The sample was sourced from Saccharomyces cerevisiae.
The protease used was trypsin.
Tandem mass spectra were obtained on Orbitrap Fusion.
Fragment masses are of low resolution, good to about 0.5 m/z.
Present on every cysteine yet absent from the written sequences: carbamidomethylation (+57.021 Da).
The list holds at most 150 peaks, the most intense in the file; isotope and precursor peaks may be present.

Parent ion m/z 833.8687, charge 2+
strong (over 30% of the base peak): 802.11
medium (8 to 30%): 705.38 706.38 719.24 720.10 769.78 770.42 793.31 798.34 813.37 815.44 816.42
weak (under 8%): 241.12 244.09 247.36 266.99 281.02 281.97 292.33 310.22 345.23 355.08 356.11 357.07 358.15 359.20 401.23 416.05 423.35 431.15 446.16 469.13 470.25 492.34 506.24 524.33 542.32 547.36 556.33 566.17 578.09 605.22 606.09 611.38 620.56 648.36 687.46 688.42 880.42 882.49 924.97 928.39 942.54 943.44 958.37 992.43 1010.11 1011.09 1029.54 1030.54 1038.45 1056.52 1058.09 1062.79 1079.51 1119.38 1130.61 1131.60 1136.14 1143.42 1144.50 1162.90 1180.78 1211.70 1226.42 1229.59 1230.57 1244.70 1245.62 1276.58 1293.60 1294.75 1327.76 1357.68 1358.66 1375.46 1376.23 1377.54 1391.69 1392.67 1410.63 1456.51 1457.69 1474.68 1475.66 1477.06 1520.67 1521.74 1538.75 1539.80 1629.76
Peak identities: 310.22 (y2 +YK), 611.38 (y5 +STL), 1029.54 (y9), 1130.61 (y10 +T), 1244.70 (y11 +N), 769.78 (y13(2+) +M[Oxidation]M[Oxidation]), 1357.68 (b12), 687.46 (y12-H2O(2+)), 1030.54 (y9 M+1), 1131.60 (y10 M+1), 1245.62 (y11 M+1), 1358.66 (b12 M+1)
Likeliest peptide: KM[Oxidation]M[Oxidation]NTSDSESTLYK
Match confidence: 90%
Could also be: none in contention
Matched intensity: 13%; Backbone bonds with an ion: 6 of 13; From protein: SWI/SNF complex subunit SWI3 (SWI3, P32591); Species: Saccharomyces cerevisiae; Neutral mass: 1665.723 Da